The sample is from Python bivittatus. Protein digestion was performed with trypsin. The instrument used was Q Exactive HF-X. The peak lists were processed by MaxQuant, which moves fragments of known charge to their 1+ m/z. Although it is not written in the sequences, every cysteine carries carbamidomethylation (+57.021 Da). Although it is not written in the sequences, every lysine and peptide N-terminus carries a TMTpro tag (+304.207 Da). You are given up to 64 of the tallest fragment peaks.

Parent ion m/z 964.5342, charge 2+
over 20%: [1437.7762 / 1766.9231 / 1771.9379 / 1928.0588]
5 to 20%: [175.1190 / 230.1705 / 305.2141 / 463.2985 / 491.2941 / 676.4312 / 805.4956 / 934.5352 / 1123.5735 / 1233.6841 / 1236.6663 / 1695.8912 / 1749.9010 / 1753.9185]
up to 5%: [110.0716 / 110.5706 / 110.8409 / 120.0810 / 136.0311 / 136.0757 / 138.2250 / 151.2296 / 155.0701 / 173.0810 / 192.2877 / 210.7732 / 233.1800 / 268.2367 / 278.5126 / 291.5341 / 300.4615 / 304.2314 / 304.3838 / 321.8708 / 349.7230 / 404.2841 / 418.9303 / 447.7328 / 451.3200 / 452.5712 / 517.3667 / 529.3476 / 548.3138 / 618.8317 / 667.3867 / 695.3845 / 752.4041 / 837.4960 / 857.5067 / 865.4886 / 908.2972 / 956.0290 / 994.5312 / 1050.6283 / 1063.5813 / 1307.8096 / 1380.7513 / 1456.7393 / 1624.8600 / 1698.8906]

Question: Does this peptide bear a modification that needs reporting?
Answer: No, none.

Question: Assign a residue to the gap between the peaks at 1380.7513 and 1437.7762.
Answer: Difference 57.0249, in line with glycine (G) (residue mass 57.0215).

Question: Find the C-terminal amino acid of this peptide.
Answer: Arginine (R)

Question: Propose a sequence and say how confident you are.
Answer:
1. WGFGLEELYGLALR (confident)

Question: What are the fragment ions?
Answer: 175.1190 -> y1+ | 529.3476 -> y5+ | 805.4956 -> y7+ | 934.5352 -> y8+ | 1063.5813 -> y9+ | 1233.6841 -> y11+ | 1380.7513 -> y12+ | 1437.7762 -> y13+ | 491.2941 -> b1+ | 548.3138 -> b2+ | 695.3845 -> b3+ | 752.4041 -> b4+ | 865.4886 -> b5+ | 994.5312 -> b6+ | 1123.5735 -> b7+ | 1236.6663 -> b8+ | 1456.7393 -> b10+ | 463.2985 -> a1+ | 667.3867 -> a3+ | 837.4960 -> a5+ | 956.0290 -> parent-NH3++ | 1928.0588 -> parent+ | 120.0810 -> immonium F | 136.0757 -> immonium Y | 305.2141 -> whole tag

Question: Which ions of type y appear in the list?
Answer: y1, y5, y7, y8, y9, y11, y12 and y13.

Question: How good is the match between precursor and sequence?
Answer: Calculation gives m/z 964.5337, hence an error of +0.5 ppm.

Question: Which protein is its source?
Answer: Golgi resident protein GCP60 (ACBD3, A0A9F2R7T6), residues 77 to 90.